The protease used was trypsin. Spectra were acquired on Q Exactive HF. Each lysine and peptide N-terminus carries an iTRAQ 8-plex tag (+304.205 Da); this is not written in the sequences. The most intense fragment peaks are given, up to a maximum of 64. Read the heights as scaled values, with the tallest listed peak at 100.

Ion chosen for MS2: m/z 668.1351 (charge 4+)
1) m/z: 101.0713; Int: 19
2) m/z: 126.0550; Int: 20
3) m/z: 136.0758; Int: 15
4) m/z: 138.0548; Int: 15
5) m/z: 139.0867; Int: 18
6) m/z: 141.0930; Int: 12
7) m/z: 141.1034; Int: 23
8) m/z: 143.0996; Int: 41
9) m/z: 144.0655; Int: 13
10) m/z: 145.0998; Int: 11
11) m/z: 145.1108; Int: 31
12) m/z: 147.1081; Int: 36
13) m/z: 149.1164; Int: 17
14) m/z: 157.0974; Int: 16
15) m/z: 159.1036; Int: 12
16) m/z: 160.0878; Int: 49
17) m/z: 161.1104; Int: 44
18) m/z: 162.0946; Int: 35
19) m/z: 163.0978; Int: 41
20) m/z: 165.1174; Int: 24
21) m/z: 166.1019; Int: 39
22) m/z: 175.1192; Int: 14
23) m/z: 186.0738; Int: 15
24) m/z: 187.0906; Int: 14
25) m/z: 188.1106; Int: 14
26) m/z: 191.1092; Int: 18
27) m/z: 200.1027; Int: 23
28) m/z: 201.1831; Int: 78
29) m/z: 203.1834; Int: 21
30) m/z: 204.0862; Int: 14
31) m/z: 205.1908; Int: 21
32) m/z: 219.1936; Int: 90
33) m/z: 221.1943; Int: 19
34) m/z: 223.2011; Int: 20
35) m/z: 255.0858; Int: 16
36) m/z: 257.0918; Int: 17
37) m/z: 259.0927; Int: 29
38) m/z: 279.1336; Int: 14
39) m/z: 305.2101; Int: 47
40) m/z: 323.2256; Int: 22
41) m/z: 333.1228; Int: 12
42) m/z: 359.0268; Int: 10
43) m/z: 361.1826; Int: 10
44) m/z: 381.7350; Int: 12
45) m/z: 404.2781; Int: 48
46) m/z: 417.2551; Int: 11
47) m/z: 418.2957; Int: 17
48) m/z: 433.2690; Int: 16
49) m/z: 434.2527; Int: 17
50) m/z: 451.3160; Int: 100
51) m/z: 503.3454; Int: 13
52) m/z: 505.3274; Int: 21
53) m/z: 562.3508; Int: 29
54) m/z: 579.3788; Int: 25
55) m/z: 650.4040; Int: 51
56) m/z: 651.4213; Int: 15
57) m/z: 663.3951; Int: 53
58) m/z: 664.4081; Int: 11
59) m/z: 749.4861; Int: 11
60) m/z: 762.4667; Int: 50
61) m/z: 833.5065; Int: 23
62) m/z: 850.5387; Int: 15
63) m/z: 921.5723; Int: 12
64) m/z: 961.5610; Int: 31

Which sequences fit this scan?
TVTGVAQVGGAM(ox)VTGVATVAQK (near certain)

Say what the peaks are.
451.3160 y1 | 663.3951 b4 | 650.4040 y3 | 762.4667 b5 | 305.2101 tag ion | 961.5610 b7 | 562.3508 y2-NH3 | 579.3788 y2 | 833.5065 b6 | 505.3274 b2 | 101.0713 immonium Q | 850.5387 y5 | 333.1228 int(GGAM(ox)) | 921.5723 y6 | 749.4861 y4 | 417.2551 y5-NH3++

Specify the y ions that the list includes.
y1, y2, y3, y4, y5 and y6.

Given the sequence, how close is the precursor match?
The error is +2.6 ppm relative to the theoretical m/z of 668.1334.

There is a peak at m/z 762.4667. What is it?
It is b5 at m/z 762.4667: the first 5 residues (TVTGV), charge 1+.